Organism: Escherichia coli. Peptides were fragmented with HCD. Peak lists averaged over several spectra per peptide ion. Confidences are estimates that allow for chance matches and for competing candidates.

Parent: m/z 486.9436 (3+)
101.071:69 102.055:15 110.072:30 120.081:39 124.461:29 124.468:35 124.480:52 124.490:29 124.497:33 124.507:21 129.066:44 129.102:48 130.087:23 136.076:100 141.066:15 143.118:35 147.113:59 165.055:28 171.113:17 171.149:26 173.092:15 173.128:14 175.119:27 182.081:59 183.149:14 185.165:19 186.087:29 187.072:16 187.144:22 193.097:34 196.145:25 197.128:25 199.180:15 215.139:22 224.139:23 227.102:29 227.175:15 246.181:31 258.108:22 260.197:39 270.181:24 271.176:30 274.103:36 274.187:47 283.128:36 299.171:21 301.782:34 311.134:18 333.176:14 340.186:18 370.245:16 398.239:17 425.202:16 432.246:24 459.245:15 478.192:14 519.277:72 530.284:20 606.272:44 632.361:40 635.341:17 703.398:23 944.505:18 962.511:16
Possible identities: {"GAGLVVTGTALSGEVK": "secure"}
Elemental formula: C63H111N17O22; Cleavages seen: 11 of 15; Source protein: Selenocysteine-specific elongation factor (selB, P14081); Order not fixed by the main ion series: G1-A2, T7-T9, G13-E14
Ions assigned:
a2: 101.071
imm(E): 102.055
b2: 129.066
y1-H2O: 129.102
y1-NH3: 130.087
y1: 147.113
b3: 186.087
y2: 246.181
internal-GLV: 270.181
a4: 271.176
internal-SGE: 274.103
b4: 299.171
a5: 370.245
b5: 398.239
y4: 432.246
y5: 519.277
y6: 632.361
y7: 703.398
y10-H2O: 944.505
y10: 962.511